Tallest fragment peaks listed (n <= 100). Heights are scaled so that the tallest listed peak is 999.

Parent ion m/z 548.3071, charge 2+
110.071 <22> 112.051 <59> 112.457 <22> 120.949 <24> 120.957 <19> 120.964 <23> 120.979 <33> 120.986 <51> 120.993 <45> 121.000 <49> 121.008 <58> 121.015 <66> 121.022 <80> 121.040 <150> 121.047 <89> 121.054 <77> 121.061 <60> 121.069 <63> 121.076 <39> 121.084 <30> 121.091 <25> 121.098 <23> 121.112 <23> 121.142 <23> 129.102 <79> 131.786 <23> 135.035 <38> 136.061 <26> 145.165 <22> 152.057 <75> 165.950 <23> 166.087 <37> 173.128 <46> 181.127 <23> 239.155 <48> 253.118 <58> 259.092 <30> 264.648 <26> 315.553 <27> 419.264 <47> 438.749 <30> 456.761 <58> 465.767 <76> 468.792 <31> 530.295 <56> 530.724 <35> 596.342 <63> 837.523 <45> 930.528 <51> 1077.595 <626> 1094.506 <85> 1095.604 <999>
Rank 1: EEIKKSKSF
Confidence in the match: probable
Close rivals: none
PTMs: none
Monoisotopic mass: 1094.5972 Da
Intensity explained: 37%
Backbone bonds with an ion: 4 of 8
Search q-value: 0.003
Measured neutral mass: 1094.600 Da
Order not fixed by the main ion series: I3-K4, K5-K7
Ion assignments: p = 1095.604 | b8 2+ = 465.767 | y5 = 596.342 | y2 = 253.118 | b8-H2O 2+ = 456.761 | b8 = 930.528 | y7 2+ = 419.264 | y7 = 837.523 | y1 = 166.087 | b2 = 259.092

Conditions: Origin (species): Homo sapiens. Conditions of this sample: material: primary tumor tissue (rectum); clinical group: rectum adenocarcinoma; extract: HLA class I peptides (W6/32 immunoprecipitation). Which protease was used? None; the peptides were measured undigested. Acquisition was done on Orbitrap Ascend.